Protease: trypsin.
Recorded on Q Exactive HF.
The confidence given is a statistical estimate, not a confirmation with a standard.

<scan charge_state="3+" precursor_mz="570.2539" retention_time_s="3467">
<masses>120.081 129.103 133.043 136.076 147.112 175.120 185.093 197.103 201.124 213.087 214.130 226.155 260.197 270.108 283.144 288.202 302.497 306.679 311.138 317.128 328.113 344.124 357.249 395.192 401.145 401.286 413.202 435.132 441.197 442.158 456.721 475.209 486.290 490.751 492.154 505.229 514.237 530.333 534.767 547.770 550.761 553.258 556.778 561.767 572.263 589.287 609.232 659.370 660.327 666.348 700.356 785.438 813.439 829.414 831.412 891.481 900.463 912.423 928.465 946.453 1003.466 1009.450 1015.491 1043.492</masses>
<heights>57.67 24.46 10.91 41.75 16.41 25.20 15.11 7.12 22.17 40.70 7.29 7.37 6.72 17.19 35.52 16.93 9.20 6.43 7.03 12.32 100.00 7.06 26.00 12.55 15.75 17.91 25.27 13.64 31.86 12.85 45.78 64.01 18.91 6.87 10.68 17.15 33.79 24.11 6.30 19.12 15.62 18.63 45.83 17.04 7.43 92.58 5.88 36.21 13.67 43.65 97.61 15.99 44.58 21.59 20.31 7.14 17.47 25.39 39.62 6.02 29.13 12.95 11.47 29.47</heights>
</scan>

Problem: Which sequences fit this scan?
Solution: EYC(+57.02)GVPGDGDEELLR, 99%

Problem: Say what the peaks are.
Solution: 136.076 = Imm-Y, 659.370 = y5+, 1003.466 = y9+, 175.120 = y1+, 530.333 = y4+, 831.412 = y7+, 401.286 = y3+, 288.202 = y2+, 550.761 = y10++, 435.132 = b3-H2O+, 133.043 = Imm-C(cam), 492.154 = b4-H2O+, 946.453 = y8+, 609.232 = b5+

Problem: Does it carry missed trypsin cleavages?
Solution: No missed sites.

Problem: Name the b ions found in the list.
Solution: b5.

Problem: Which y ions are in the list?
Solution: y1, y2, y3, y4, y5, y7, y8, y9 and y10.

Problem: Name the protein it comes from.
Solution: Protein AMBP (AMBP, P02760), residues 335 to 349.